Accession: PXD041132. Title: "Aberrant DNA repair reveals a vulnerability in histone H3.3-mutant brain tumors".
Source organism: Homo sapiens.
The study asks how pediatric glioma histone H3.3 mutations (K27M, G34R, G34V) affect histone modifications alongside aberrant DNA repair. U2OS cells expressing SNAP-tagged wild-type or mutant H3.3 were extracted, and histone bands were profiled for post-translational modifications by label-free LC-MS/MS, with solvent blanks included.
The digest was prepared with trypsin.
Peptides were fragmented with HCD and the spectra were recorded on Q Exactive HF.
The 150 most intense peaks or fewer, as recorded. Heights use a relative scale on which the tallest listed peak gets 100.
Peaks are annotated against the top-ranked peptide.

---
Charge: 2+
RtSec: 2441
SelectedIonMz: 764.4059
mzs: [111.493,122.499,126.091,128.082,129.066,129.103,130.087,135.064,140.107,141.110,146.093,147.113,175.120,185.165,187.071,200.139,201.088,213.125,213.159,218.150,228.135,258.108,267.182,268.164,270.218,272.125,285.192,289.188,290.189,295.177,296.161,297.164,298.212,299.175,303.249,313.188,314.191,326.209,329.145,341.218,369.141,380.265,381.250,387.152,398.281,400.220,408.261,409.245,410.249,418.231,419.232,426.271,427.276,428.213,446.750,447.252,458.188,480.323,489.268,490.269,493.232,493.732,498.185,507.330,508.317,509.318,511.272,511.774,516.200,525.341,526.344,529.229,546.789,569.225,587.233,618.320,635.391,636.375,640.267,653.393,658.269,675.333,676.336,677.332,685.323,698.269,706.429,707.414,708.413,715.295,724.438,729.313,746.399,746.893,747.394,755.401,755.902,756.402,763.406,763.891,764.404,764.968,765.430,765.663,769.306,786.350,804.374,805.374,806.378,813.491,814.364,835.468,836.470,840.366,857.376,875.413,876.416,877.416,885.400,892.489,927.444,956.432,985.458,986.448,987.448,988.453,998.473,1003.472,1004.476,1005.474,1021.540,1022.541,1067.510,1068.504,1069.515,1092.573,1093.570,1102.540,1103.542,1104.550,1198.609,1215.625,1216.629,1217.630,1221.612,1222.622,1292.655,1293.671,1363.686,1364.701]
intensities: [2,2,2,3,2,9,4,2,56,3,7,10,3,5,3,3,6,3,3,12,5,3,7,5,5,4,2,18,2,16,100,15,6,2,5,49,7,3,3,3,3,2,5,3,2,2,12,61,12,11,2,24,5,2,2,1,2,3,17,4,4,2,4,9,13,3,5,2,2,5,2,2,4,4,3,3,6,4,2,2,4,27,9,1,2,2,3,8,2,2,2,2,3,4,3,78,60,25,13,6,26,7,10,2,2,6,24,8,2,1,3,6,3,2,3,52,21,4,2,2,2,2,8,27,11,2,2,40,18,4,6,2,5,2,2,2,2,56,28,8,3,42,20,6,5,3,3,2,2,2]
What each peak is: [(147.113, "y1"), (218.150, "y2"), (289.188, "y3"), (418.231, "y4"), (489.268, "y5"), (675.333, "y7"), (804.374, "y8"), (875.413, "y9"), (1003.472, "y10"), (1102.540, "y11"), (1215.625, "y12"), (313.188, "b2"), (426.271, "b3"), (525.341, "b4"), (653.393, "b5"), (724.438, "b6"), (129.103, "y1-H2O"), (130.087, "y1-NH3"), (200.139, "y2-H2O"), (400.220, "y4-H2O"), (985.458, "y10-H2O"), (986.448, "y10-NH3"), (493.232, "y10-H2O 2+"), (295.177, "b2-H2O"), (296.161, "b2-NH3"), (408.261, "b3-H2O"), (409.245, "b3-NH3"), (507.330, "b4-H2O"), (508.317, "b4-NH3"), (635.391, "b5-H2O"), (636.375, "b5-NH3"), (706.429, "b6-H2O"), (707.414, "b6-NH3"), (835.468, "b7-H2O"), (892.489, "b8-H2O"), (446.750, "b8-H2O 2+"), (1021.540, "b9-H2O"), (511.272, "b9-H2O 2+"), (1092.573, "b10-H2O"), (546.789, "b10-H2O 2+"), (1221.612, "b11-H2O"), (1292.655, "b12-H2O"), (1363.686, "b13-H2O"), (285.192, "a2"), (398.281, "a3"), (755.401, "prec-H2O 2+"), (764.404, "prec 2+"), (185.165, "internal IV-CO"), (187.071, "internal EG"), (201.088, "internal AE"), (213.159, "internal IV"), (228.135, "internal VQ"), (258.108, "internal AEG"), (270.218, "internal K(+56.03)I-CO"), (272.125, "internal AEA"), (298.212, "internal K(+56.03)I"), (329.145, "internal QAE"), (341.218, "internal IVQ"), (387.152, "internal AEGE"), (428.213, "internal VQAE"), (290.189, "y3 isotope"), (297.164, "b2-NH3 isotope"), (314.191, "b2 isotope"), (410.249, "b3-NH3 isotope"), (419.232, "y4 isotope"), (427.276, "b3 isotope"), (447.252, "b8-H2O 2+ isotope"), (490.269, "y5 isotope"), (493.732, "y10-H2O 2+ isotope"), (509.318, "b4-NH3 isotope"), (511.774, "b9-H2O 2+ isotope"), (526.344, "b4 isotope"), (676.336, "y7 isotope"), (708.413, "b6-NH3 isotope"), (755.902, "prec-H2O 2+ isotope"), (756.402, "prec-H2O 2+ 2nd isotope"), (805.374, "y8 isotope"), (806.378, "y8 2nd isotope"), (836.470, "b7-H2O isotope"), (876.416, "y9 isotope"), (877.416, "y9 2nd isotope"), (987.448, "y10-NH3 isotope"), (988.453, "y10-NH3 2nd isotope"), (1004.476, "y10 isotope"), (1005.474, "y10 2nd isotope"), (1022.541, "b9-H2O isotope"), (1093.570, "b10-H2O isotope"), (1103.542, "y11 isotope"), (1104.550, "y11 2nd isotope"), (1216.629, "y12 isotope"), (1217.630, "y12 2nd isotope"), (1222.622, "b11-H2O isotope")]
Call: QK(+56.03)IVQAEGEAEAAK - high
Monoisotopic mass: 1526.7940 Da; Mass error: +2.1 ppm; Bond coverage: 11 of 13; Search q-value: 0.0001; From protein: Prohibitin-2 (PHB2, Q99623); Location: 223-236; Observed mass: 1526.797 Da; Order taken from the database: Q1-K2, G8-E9